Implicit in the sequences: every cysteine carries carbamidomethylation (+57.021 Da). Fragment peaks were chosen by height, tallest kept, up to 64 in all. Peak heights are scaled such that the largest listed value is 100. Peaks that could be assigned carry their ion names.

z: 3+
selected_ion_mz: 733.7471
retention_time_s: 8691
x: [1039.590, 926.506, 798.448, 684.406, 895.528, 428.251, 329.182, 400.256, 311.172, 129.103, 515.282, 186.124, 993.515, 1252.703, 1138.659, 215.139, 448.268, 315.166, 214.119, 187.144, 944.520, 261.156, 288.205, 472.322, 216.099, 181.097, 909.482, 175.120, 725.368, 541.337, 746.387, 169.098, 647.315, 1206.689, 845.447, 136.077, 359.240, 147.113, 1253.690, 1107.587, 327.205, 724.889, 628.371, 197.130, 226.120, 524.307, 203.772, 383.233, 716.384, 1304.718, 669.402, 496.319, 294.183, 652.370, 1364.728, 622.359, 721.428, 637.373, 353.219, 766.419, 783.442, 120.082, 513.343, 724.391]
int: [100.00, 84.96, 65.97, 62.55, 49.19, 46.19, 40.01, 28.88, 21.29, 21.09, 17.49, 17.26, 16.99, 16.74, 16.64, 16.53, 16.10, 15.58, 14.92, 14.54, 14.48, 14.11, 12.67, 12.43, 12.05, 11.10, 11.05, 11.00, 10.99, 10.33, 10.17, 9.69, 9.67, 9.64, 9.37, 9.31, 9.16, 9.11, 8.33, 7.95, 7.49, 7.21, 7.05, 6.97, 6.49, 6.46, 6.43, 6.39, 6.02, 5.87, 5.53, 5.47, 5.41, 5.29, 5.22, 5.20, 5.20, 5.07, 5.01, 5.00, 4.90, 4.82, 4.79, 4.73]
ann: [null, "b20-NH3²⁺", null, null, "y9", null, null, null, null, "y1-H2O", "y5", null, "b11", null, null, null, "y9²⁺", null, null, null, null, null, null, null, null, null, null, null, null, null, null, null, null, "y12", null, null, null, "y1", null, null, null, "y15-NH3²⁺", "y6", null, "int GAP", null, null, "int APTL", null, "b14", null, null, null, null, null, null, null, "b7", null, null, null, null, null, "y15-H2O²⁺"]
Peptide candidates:
1) KAPATPAPMGAPTLPAVIPSSPK	90%
Molecular formula: C100H167N25O28S; Monoisotopic mass: 2198.2133 Da; Explained intensity: 26%; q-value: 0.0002; Organism: Homo sapiens; Residues whose order the peaks leave open: K1-A7, P8-A11, P12-L14, P15-V17, P19-P22

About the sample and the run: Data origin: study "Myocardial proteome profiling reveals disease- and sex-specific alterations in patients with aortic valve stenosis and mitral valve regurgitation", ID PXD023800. Material from Homo sapiens was analysed. The sample: run type: pooled QC; method: Q Exactive HF-X, label-free data-dependent acquisition, unfractionated. Digestion: trypsin. Fragmentation = HCD.